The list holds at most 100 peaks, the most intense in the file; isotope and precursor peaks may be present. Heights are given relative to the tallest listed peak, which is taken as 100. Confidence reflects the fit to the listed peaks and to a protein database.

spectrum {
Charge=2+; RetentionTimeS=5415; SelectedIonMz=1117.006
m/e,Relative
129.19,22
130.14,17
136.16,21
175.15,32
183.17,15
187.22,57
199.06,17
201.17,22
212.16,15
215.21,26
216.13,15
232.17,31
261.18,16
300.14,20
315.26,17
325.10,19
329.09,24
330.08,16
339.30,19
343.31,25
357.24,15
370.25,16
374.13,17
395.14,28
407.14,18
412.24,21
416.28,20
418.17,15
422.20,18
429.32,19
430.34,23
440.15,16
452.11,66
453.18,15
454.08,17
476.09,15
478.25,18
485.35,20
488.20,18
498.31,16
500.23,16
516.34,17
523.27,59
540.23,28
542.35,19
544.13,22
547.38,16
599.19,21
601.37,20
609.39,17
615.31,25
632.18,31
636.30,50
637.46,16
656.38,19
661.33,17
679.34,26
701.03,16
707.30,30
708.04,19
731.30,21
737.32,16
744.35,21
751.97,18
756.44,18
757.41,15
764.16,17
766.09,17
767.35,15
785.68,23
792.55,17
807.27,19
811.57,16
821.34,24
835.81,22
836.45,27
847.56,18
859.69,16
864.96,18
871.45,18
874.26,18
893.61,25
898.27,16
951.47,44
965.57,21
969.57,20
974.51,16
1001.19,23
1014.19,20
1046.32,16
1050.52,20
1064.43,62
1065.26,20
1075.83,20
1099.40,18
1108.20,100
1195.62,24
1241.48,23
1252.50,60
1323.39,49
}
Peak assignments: 175.15 y1 +R, 232.17 y2 +G, 395.14 y3 +Y, 452.11 y4 +G, 523.27 y5 +A, 636.30 y6 +L, 707.30 y7 +A, 836.45 y8 +E, 951.47 y9 +D, 1064.43 y10 +L, 1195.62 y11 +M, 1252.50 y12 +G, 1323.39 y13 +A, 215.21 b2 +TL, 343.31 b3 +Q, 430.34 b4 +S, 632.18 b6 +SD, 325.10 b3-H2O, 412.24 b4-H2O, 500.23 b5-NH3, 615.31 b6-NH3, 187.22 a2, 315.26 a3, 1108.20 precursor-H2O^2, 136.16 Imm-Y, 453.18 y4+i, 637.46 y6+i, 1065.26 y10+i
Sequences that fit: {"TLQSSDDYAGMLDEALAGYGR": 0.99}
Modified residues: none | Elemental formula: C94H145N25O36S | Matched intensity: 43% | Bond coverage: 17 of 20 | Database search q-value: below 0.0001 | Precursor neutral mass: 2231.997 Da

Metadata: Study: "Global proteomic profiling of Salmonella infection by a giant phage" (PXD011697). The sample derives from Salmonella phage SPN3US. The sample: material: cells; medium: M9CA medium with glucose. Peptides were generated by digestion with trypsin. For these measurements the instrument was Orbitrap Fusion Lumos. Fragments were measured at unit resolution, so match them within 0.5 m/z.